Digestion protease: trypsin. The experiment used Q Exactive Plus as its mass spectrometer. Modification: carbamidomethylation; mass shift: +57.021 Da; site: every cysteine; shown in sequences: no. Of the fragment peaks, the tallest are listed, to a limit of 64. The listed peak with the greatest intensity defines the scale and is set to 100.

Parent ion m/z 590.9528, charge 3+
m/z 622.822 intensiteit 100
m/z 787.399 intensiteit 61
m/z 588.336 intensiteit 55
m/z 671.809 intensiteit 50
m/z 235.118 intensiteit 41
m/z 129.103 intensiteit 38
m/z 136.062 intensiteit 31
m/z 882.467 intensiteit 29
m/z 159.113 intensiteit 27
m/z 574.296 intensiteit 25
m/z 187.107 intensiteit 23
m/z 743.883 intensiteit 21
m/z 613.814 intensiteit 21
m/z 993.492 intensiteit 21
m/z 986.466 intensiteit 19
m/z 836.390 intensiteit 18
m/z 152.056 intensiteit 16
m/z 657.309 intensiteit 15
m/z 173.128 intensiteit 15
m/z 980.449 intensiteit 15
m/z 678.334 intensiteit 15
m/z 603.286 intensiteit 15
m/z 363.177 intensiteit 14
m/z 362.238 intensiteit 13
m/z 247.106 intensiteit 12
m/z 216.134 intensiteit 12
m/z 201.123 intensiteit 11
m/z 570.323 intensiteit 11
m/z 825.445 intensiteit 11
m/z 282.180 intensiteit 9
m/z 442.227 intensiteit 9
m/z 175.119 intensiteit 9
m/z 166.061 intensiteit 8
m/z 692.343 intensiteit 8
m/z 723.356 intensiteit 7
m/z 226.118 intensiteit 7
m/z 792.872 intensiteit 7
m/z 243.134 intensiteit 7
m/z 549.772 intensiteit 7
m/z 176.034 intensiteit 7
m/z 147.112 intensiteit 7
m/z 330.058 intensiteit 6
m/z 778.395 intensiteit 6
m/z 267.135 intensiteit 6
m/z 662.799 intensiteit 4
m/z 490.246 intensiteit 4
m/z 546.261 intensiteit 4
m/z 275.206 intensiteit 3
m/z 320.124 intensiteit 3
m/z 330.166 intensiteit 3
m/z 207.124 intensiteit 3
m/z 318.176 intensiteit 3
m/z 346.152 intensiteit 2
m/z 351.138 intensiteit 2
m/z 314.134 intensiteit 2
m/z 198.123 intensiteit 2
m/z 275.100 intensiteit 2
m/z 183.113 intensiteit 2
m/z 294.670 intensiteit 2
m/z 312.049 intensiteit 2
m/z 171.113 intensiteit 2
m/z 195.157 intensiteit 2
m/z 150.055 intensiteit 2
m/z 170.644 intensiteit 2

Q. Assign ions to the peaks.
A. y1 at 147.112, y2 at 275.206, y3 at 362.238, y5 at 588.336, y5++ at 294.670, y9 at 980.449, y12++ at 671.809, y14++ at 792.872, y15++ at 836.390, b2 at 187.107, y1-H2O at 129.103, y5-H2O at 570.323, y8-H3PO4 at 825.445, y9-H3PO4 at 882.467, y11-H3PO4++ at 574.296, y12-H3PO4++ at 622.822, y12-H2O++ at 662.799, y14-H3PO4++ at 743.883, y15-H3PO4++ at 787.399, b3-H2O at 282.180, a2 at 159.113, internal-SL-CO at 173.128, internal-SL-H2O at 183.113, internal-SK-H2O at 198.123, internal-SL at 201.123, internal-PH-CO at 207.124, internal-SK at 216.134, internal-PH at 235.118, internal-LE at 243.134, internal-PES at 314.134, internal-SLE at 330.166, internal-PHQ at 363.177, internal-PESK at 442.227

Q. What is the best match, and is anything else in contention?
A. VSLEPHQGPGT[Phospho]PESKK
Confidence in the match: 99%

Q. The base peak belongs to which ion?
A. Assignment for m/z 622.822: y12-H3PO4++, i.e. the last 12 residues (PHQGPGTPESKK), charge 2+ after loss of phosphoric acid.